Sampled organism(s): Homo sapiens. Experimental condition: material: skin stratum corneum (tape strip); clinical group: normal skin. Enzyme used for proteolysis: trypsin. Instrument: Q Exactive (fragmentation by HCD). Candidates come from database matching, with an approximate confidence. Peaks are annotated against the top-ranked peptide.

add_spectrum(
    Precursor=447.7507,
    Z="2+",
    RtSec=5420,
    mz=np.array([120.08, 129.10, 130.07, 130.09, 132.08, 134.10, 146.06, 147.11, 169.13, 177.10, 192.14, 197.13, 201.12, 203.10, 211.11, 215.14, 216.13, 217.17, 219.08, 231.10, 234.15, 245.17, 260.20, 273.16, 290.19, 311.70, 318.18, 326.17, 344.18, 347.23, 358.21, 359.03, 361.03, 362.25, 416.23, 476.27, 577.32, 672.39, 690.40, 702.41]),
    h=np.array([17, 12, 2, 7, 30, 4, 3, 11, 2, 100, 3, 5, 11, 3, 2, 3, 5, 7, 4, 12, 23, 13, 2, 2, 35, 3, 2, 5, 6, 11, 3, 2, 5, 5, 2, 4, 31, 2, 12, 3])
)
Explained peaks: 147.11 -> y1, 234.15 -> y2, 347.23 -> y3, 476.27 -> y4, 577.32 -> y5, 690.40 -> y6, 318.18 -> b2, 129.10 -> y1-H2O, 130.09 -> y1-NH3, 216.13 -> y2-H2O, 672.39 -> y6-H2O, 177.10 -> a1, 290.19 -> a2, 197.13 -> int(LT-H2O), 201.12 -> int(IS), 203.10 -> int(TE-CO), 215.14 -> int(LT), 231.10 -> int(TE), 326.17 -> int(LTE-H2O), 344.18 -> int(LTE), 120.08 -> immonium F
Candidate peptides:
1) [Carbamidomethyl]-FLTEISK (0.90)
Mods: carbamidomethylation on the N-terminus
Chemical formula: C41H67N9O13
Monoisotopic mass: 893.4858 Da
Precursor error: +1.1 ppm
Intensity explained: 76%
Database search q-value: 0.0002
Protein: Serpin B13 (SERPINB13, Q9UIV8)
Organism: Homo sapiens
Observed mass: 893.487 Da
Stretches of unproven order: none